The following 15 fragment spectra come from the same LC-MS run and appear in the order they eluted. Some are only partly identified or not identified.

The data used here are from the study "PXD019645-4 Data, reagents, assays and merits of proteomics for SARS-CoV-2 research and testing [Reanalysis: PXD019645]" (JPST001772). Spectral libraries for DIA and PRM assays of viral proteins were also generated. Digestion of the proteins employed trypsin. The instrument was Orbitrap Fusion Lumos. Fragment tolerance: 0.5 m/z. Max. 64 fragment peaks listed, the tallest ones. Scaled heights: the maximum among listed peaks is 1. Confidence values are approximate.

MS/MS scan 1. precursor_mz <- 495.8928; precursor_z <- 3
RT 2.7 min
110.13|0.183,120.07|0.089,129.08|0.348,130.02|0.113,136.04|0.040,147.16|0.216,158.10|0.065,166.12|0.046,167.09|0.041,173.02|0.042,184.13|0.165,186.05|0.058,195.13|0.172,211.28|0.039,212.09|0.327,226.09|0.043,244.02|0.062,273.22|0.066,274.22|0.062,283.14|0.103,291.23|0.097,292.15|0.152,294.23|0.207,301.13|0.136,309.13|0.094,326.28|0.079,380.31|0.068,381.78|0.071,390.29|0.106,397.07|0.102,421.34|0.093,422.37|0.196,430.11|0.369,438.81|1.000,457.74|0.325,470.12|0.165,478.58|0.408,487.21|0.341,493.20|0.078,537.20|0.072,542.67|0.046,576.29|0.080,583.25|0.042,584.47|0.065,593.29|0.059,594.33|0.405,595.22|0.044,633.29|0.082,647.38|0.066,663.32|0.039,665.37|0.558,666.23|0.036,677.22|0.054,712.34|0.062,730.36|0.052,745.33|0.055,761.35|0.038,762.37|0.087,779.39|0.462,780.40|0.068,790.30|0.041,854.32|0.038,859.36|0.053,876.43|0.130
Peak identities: none made
Possible sequences: no peptide assigned
Measured neutral mass: 1484.657 Da

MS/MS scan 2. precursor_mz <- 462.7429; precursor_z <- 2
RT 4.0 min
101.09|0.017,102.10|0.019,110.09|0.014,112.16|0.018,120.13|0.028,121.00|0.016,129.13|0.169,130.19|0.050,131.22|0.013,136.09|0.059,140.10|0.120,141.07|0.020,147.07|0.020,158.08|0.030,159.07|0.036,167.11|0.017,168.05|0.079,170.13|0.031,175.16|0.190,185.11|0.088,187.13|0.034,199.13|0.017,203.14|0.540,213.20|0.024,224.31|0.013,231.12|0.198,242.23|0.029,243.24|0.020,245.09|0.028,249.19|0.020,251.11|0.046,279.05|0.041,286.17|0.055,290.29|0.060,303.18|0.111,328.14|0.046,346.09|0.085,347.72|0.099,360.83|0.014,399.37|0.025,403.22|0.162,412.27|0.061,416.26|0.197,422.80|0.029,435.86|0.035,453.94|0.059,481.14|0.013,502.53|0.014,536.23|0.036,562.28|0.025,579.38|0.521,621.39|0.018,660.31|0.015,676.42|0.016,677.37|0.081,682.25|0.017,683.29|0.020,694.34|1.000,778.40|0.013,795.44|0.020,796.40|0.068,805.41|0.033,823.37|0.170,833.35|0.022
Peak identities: 175.16 (y1 +R), 303.18 (y2 +K), 416.26 (y3 +L), 579.38 (y4 +Y), 290.29 (y4++), 694.34 (y5 +D), 347.72 (y5++), 823.37 (y6 +E), 412.27 (y6++), 231.12 (b2 +TE), 346.09 (b3 +D), 158.08 (y1-NH3), 286.17 (y2-NH3), 562.28 (y4-NH3), 677.37 (y5-NH3), 805.41 (y6-H2O), 403.22 (y6-H2O++), 213.20 (b2-H2O), 328.14 (b3-H2O), 203.14 (a2), 136.09 (imm(Y))
Possible sequences:
#1 TEDYLKR [50%]
#2 TEDYIKR [50%]
Mass alone cannot separate the I and L versions.
Measured neutral mass: 923.471 Da

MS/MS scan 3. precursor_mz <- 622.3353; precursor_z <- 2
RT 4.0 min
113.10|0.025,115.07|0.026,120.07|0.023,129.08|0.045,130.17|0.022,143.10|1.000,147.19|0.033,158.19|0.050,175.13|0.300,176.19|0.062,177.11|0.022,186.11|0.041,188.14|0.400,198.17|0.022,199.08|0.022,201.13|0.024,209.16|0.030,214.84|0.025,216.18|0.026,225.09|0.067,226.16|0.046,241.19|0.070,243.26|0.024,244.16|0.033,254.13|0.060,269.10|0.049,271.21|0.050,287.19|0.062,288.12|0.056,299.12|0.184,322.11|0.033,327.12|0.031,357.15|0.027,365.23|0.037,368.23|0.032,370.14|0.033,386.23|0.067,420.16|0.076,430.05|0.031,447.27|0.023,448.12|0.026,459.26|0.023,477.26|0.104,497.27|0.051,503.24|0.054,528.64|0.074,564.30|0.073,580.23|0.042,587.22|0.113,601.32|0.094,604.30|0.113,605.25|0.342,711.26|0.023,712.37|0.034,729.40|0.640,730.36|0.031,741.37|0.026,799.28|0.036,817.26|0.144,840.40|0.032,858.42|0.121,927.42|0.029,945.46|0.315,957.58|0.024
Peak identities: none made
Possible sequences: no confident match
Measured neutral mass: 1242.656 Da

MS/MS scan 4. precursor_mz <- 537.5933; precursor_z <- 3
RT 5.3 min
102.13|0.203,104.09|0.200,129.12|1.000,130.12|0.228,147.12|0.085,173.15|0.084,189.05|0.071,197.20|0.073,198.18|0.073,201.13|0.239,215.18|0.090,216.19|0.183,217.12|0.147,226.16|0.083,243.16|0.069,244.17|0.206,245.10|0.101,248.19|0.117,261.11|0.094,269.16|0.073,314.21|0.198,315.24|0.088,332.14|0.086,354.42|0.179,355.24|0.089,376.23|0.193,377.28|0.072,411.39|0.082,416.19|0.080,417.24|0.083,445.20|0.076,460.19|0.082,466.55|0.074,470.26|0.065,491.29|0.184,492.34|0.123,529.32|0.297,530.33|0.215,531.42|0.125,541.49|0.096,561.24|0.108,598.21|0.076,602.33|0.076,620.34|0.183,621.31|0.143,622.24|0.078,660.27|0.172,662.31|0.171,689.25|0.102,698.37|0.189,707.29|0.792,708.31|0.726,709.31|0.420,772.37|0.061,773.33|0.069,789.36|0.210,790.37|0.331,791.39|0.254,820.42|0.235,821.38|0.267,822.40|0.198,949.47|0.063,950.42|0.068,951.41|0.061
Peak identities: 147.12 (y1 +K), 698.37 (y12++), 216.19 (b2 +QS), 660.27 (b6), 789.36 (b7 +E), 129.12 (y1-H2O), 243.16 (y2-NH3), 198.18 (b2-H2O), 772.37 (b7-NH3)
Possible sequences:
#1 QSSQDNELKSSM(ox)LK [75%]
Measured neutral mass: 1609.758 Da

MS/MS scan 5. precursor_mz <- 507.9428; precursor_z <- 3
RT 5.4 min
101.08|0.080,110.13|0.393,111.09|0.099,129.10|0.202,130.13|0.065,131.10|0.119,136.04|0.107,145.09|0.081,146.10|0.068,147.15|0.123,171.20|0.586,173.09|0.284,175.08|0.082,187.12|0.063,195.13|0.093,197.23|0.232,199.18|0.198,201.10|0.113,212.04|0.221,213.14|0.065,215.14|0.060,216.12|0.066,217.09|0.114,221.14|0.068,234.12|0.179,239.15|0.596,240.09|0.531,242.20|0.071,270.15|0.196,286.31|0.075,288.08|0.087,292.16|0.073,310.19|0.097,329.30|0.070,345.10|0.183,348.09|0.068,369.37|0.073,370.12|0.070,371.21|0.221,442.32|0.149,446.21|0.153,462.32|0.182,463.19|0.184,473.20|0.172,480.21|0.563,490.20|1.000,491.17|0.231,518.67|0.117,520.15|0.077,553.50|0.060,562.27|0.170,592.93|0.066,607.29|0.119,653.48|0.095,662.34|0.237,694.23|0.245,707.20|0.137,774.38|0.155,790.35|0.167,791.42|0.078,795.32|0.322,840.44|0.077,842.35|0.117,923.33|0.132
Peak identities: 175.08 (y1 +R), 520.15 (y4 +AHH), 607.29 (y5 +S), 694.23 (y6 +S), 795.32 (y7 +T), 923.33 (y8 +Q), 462.32 (y8++), 518.67 (y9++ +L), 562.27 (y10++ +S), 662.34 (y12++ +SL), 199.18 (b2 +VV), 286.31 (b3 +S), 653.48 (y12-H2O++), 171.20 (a2), 371.21 (a4), 110.13 (imm(H))
Possible sequences:
#1 VVSLSLQTSSAHHR [99%]
Intensity explained: 29%; Bond coverage: 10 of 13; Measured neutral mass: 1520.807 Da; Order taken from the database: A11-H13

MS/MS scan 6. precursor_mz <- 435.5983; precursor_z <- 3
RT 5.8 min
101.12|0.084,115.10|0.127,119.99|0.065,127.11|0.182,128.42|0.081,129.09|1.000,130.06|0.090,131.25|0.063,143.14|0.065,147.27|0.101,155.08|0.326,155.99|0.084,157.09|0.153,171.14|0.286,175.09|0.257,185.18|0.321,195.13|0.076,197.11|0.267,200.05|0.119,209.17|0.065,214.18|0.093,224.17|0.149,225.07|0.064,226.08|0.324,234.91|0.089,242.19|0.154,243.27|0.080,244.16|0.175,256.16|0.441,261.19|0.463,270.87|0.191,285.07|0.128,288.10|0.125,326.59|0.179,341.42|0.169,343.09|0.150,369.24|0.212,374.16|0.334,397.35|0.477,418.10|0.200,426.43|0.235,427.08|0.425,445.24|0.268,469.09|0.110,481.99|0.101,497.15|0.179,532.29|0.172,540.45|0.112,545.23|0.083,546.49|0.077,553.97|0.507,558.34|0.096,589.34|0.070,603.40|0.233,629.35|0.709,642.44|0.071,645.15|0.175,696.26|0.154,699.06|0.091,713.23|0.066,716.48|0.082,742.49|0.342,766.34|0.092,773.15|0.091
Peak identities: none made
Possible sequences: unknown
Measured neutral mass: 1303.773 Da

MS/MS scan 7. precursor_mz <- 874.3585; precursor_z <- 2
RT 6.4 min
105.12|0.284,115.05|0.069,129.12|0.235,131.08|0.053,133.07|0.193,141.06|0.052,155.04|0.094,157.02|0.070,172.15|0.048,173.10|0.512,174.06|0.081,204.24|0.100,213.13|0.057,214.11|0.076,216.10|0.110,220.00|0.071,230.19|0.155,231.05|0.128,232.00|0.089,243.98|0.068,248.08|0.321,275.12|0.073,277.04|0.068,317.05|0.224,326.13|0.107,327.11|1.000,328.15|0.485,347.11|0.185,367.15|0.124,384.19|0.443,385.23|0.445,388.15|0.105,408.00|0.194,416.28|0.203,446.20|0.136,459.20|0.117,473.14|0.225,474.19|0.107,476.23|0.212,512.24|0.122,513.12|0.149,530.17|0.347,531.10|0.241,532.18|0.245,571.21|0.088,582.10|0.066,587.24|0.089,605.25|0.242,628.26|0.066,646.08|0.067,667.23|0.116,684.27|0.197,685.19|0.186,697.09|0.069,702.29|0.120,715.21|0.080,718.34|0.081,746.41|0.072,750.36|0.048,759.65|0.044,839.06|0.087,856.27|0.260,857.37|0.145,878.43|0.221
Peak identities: 275.12 (y2 +KK), 476.23 (y4 +NS), 605.25 (y5 +E), 718.34 (y6 +L), 878.43 (y7 +C(cam)), 248.08 (b2 +SC(cam)), 408.00 (b3 +C(cam)), 459.20 (y4-NH3), 587.24 (y5-H2O), 220.00 (a2)
Possible sequences:
#1 SC(cam)C(cam)ADFEC(cam)LENSKK [90%]
Intensity explained: 15%; Bond coverage: 7 of 13; Measured neutral mass: 1746.702 Da; Order taken from the database: S1-C2, A4-E7, N11-S12

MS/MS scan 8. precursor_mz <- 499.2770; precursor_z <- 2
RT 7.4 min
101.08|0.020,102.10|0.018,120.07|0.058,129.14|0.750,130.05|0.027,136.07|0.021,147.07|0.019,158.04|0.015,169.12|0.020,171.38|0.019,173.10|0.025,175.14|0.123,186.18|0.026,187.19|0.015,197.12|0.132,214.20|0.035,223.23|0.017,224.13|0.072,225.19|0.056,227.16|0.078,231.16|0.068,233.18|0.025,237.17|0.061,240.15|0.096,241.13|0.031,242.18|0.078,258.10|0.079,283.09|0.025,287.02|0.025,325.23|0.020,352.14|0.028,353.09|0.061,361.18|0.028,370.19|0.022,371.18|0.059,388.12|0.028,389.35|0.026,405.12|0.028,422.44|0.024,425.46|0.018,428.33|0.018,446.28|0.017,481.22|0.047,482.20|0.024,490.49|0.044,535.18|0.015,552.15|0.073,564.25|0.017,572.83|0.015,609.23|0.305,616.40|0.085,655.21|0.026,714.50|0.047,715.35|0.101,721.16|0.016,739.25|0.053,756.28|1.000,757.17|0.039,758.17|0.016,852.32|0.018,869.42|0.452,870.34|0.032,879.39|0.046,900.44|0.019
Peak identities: 175.14 (y1 +R), 405.12 (y3 +TE), 552.15 (y4 +F), 609.23 (y5 +G), 756.28 (y6 +F), 869.42 (y7 +L), 242.18 (b2 +KL), 446.28 (b4 +FG), 287.02 (y2-NH3), 388.12 (y3-NH3), 739.25 (y6-NH3), 224.13 (b2-H2O), 371.18 (b3-H2O), 101.08 (a1), 214.20 (a2), 361.18 (a3), 120.07 (imm(F)), 757.17 (y6 isotope), 870.34 (y7 isotope)
Possible sequences:
#1 KLFGFTER [99%]
Intensity explained: 52%; Bond coverage: 6 of 7; Measured neutral mass: 996.539 Da; Order taken from the database: T6-E7

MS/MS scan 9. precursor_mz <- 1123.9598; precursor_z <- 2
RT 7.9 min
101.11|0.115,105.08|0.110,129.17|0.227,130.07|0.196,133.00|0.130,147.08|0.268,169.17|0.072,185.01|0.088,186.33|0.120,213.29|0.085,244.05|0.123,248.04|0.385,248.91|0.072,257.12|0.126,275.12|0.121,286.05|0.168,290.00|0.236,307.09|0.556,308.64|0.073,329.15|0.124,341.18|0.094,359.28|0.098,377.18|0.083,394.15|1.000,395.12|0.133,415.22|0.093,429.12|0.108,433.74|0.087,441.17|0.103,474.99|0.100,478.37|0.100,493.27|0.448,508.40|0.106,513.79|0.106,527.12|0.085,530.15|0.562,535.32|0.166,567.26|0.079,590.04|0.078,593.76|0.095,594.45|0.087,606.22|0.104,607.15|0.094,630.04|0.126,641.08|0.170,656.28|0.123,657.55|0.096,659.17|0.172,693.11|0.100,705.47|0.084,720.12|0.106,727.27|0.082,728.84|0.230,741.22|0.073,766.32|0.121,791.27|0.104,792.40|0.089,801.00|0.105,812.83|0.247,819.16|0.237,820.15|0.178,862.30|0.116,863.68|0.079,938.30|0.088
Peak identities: 147.08 (y1 +K), 307.09 (y2 +C(cam)), 394.15 (y3 +S), 493.27 (y4 +V), 606.22 (y5 +L), 862.30 (y8 +AGQ), 286.05 (b2 +ER), 415.22 (b3 +E), 530.15 (b4 +D), 659.17 (b5 +E), 819.16 (b6 +C(cam)), 938.30 (a7), 791.27 (y7 or a6), 395.12 (y3 isotope)
Possible sequences:
#1 EREDEC(cam)FSC(cam)GDAGQLVSC(cam)K [99%]
Intensity explained: 40%; Bond coverage: 11 of 18; Measured neutral mass: 2245.905 Da; Order taken from the database: E1-R2, F7-D11, A12-Q14

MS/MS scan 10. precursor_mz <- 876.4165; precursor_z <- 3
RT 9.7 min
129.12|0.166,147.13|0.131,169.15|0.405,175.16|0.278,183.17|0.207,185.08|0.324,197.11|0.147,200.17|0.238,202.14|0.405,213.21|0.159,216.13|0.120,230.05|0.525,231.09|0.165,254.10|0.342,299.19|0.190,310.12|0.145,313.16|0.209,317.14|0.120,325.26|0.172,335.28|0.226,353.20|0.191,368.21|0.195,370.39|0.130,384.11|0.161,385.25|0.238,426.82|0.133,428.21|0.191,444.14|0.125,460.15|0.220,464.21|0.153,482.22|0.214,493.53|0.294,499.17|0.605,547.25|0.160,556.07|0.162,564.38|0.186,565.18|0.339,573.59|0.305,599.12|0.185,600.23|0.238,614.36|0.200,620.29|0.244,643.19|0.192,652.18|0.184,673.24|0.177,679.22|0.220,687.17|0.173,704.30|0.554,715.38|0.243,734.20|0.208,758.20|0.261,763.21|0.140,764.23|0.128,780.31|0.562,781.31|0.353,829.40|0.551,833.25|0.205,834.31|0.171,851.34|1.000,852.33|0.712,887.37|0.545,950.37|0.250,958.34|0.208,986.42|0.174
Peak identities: 175.16 (y1 +R), 385.25 (y3 +PL), 499.17 (y4 +N), 614.36 (y5 +D), 715.38 (y6 +T), 829.40 (y7 +N), 200.17 (b3++ +KRN), 887.37 (b7), 444.14 (b7++), 986.42 (b8 +V), 620.29 (b11++ +PVG), 368.21 (y3-NH3), 482.22 (y4-NH3)
Possible sequences:
#1 KRNEDDEVPVGVEMAENTDNPLR [99%]
Intensity explained: 23%; Bond coverage: 10 of 22; Measured neutral mass: 2626.228 Da; Order taken from the database: K1-N3, E4-E7, P9-G11, V12-E16, P21-L22

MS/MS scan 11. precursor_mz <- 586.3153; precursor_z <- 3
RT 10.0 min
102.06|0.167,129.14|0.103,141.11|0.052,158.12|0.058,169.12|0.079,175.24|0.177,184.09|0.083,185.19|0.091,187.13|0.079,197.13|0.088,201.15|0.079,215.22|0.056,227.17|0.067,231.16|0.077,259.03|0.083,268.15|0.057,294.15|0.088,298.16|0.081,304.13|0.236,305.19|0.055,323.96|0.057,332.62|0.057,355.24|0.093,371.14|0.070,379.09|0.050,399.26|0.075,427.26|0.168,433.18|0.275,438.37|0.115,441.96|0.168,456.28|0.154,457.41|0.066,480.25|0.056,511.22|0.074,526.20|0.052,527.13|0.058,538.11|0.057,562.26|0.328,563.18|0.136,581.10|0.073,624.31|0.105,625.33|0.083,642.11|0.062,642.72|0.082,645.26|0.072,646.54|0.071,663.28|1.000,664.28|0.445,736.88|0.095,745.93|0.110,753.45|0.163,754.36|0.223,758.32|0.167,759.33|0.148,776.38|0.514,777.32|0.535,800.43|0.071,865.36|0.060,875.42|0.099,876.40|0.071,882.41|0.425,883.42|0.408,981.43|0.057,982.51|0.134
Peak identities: 175.24 (y1 +R), 304.13 (y2 +E), 433.18 (y3 +E), 562.26 (y4 +E), 663.28 (y5 +T), 776.38 (y6 +L), 875.42 (y7 +V), 355.24 (b3 +KLL), 456.28 (b4 +T), 624.31 (b6 +PA), 753.45 (b7 +E), 882.41 (b8 +E), 441.96 (b8++), 981.43 (b9 +V), 158.12 (y1-NH3), 645.26 (y5-H2O), 438.37 (y7++ or b4-H2O), 758.32 (y13++ or y6-H2O), 563.18 (y4 isotope), 664.28 (y5 isotope), 876.40 (y7 isotope)
Possible sequences:
#1 KLLTPAEEVLTEEER [99%]
Intensity explained: 53%; Bond coverage: 11 of 14; Measured neutral mass: 1755.924 Da; Order taken from the database: K1-L3, P5-A6

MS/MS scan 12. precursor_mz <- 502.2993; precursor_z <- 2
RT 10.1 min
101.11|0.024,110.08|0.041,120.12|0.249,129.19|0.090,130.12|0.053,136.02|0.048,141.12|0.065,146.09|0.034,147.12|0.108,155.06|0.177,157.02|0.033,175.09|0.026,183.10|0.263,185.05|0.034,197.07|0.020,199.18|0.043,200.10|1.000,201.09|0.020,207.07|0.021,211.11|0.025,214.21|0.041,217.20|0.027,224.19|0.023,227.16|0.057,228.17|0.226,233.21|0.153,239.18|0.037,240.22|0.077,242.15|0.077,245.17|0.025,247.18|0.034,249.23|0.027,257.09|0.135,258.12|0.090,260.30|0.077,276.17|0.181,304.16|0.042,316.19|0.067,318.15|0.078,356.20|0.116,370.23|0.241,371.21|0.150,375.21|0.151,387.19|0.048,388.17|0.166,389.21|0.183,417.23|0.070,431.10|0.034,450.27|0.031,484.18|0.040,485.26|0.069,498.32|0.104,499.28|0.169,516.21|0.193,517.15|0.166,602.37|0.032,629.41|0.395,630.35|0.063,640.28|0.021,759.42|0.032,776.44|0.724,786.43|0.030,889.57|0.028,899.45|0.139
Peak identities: 147.12 (y1 +K), 260.30 (y2 +I), 388.17 (y3 +Q), 516.21 (y4 +Q), 629.41 (y5 +I), 776.44 (y6 +F), 389.21 (y6++), 889.57 (y7 +L), 228.17 (b2 +NL), 375.21 (b3 +F), 129.19 (y1-H2O), 242.15 (y2-H2O), 370.23 (y3-H2O), 498.32 (y4-H2O), 499.28 (y4-NH3), 759.42 (y6-NH3), 211.11 (b2-NH3), 200.10 (a2), 120.12 (imm(F)), 630.35 (y5 isotope)
Possible sequences:
#1 NLFIQQIK [99%]
Intensity explained: 59%; Bond coverage: 7 of 7; Measured neutral mass: 1002.584 Da; Order taken from the database: none

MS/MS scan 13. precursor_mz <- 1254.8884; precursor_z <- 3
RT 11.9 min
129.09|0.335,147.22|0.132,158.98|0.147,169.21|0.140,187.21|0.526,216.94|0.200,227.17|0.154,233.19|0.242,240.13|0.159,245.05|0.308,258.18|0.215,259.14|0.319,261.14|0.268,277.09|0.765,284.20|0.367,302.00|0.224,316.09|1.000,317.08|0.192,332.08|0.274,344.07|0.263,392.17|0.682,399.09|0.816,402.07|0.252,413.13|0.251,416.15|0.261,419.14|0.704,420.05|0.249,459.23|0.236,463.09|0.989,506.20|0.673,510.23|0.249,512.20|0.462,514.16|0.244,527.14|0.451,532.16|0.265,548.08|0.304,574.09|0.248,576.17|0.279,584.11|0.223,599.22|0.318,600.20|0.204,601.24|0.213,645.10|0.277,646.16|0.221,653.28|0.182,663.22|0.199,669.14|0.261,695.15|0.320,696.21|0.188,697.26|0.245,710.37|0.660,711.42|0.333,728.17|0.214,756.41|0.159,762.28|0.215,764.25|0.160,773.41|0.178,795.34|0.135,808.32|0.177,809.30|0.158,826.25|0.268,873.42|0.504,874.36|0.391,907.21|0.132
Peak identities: 147.22 (y1 +K), 419.14 (y4 +GSQ), 506.20 (y5 +S), 653.28 (y6 +F), 710.37 (y7 +G), 873.42 (y8 +Y), 316.09 (b3 +ADE), 463.09 (b4 +M(ox)), 576.17 (b5 +L), 663.22 (b6 +S), 907.21 (b8 +ED), 129.09 (y1-H2O), 764.25 (a7), 158.98 (a2 or b3++), 420.05 (y4 isotope), 711.42 (y7 isotope)
Possible sequences:
#1 ADEM(ox)LSEDVSVEPEGDQGLESLQGKDDYGFSGSQK [90%]
Intensity explained: 33%; Bond coverage: 11 of 34; Measured neutral mass: 3761.643 Da; Order taken from the database: A1-E3, E7-D8, V9-D27, G32-Q34

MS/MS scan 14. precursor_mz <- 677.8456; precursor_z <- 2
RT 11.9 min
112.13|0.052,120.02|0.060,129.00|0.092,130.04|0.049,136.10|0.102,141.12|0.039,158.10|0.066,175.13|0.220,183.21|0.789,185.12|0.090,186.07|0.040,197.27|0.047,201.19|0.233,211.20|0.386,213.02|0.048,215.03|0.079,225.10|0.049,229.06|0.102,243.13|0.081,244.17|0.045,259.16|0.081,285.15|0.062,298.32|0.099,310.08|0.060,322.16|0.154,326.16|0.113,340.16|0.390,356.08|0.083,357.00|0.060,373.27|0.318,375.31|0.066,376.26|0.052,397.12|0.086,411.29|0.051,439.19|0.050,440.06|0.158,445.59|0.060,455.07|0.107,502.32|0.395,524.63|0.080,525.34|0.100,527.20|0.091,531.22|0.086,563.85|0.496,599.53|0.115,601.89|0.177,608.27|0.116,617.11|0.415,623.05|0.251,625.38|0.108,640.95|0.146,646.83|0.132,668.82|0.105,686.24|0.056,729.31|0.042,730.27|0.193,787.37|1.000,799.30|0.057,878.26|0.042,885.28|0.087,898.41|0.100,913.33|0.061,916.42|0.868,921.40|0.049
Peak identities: 175.13 (y1 +R), 373.27 (y3 +PT), 502.32 (y4 +E), 617.11 (y5 +D), 730.27 (y6 +L), 787.37 (y7 +G), 916.42 (y8 +E), 563.85 (y10++ +PL), 229.06 (b2 +LD), 326.16 (b3 +P), 439.19 (b4 +L), 625.38 (b6 +EG), 158.10 (y1-NH3), 259.16 (y2-NH3), 898.41 (y8-H2O), 211.20 (b2-H2O), 201.19 (a2), 298.32 (a3), 411.29 (a4), 668.82 (p-H2O++)
Possible sequences:
#1 LDPLEGLDEPTR [99%]
Intensity explained: 54%; Bond coverage: 9 of 11; Measured neutral mass: 1353.677 Da; Order taken from the database: L1-D2, P10-T11

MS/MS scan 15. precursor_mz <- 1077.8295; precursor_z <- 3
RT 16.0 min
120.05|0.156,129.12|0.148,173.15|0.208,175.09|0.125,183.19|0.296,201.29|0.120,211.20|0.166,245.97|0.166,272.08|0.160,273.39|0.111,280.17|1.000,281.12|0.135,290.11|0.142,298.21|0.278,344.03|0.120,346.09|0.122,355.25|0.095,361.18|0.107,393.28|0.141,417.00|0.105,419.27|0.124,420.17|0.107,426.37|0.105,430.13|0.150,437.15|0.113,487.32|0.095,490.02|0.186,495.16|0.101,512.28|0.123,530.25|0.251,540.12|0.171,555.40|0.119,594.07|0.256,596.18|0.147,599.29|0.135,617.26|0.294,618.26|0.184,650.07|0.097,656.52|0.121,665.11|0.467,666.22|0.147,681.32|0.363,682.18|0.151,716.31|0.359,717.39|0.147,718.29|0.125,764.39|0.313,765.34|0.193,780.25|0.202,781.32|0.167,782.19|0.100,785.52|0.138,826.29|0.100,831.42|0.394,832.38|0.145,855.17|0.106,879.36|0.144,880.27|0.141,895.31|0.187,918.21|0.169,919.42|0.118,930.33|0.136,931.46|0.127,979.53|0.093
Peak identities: 175.09 (y1 +R), 665.11 (y6), 764.39 (y7 +V), 879.36 (y8 +D), 831.42 (y14++), 716.31 (b7), 918.21 (b9 +SD), 272.08 (y2-NH3), 120.05 (imm(F)), 666.22 (y6 isotope), 717.39 (b7 isotope), 765.34 (y7 isotope)
Possible sequences:
#1 KLMSANASDLPLSIEC(cam)FM(ox)NDVDVSGTMNR [45%]
#2 KLMSANASDLPLSIEC(cam)FMNDVDVSGTM(ox)NR [40%]
Localization is not certain.
Measured neutral mass: 3230.467 Da